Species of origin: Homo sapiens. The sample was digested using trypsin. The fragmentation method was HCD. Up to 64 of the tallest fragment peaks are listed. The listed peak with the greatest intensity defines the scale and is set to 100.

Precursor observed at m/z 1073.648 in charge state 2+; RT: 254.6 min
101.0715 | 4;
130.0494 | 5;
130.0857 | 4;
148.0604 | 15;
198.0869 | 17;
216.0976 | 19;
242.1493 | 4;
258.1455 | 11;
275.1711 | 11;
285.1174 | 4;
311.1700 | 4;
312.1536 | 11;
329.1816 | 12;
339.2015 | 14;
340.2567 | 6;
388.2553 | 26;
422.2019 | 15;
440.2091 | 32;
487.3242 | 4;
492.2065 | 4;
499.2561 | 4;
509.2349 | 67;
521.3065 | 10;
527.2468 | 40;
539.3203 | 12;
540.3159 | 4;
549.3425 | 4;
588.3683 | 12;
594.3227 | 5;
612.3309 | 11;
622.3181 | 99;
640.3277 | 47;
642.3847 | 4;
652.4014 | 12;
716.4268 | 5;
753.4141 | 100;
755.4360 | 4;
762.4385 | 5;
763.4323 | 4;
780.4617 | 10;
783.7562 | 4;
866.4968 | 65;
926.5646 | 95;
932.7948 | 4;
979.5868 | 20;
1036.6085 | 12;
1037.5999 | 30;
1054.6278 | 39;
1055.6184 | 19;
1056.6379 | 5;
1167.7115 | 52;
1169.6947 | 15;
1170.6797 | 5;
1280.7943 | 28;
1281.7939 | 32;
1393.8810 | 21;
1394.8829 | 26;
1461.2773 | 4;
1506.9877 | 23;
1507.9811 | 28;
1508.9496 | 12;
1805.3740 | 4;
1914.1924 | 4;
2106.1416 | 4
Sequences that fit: {"(pyro)-QISQSILLLLQPLQTVIQK": "near certain"}
Matched intensity: 83%
Cleavages seen: 14 of 18
Protein: Glomulin (GLMN, Q92990)
Protein positions: 117-135
Fragment assignments:
753.4141 b7
622.3181 b6-H2O
926.5646 y8
509.2349 b5-H2O
866.4968 b8
1167.7115 y10
640.3277 b6
527.2468 b5
1054.6278 y9
440.2091 b4
1281.7939 y11 isotope
1037.5999 y9-NH3
1280.7943 y11
388.2553 y3
1394.8829 y12 isotope
1393.8810 y12
979.5868 b9
216.0976 internal SQ
198.0869 internal SQ-H2O
422.2019 b4-H2O
339.2015 internal LQP
539.3203 internal PLQTV
329.1816 internal ISQ
588.3683 y5
1036.6085 y9-H2O
652.4014 internal PLQTVI
275.1711 y2
258.1455 y2-NH3
312.1536 b3
612.3309 a6
340.2567 internal ILL
716.4268 y6
311.1700 internal ISQ-H2O
487.3242 y4
242.1493 internal LQ
130.0857 y1-NH3
101.0715 immonium Q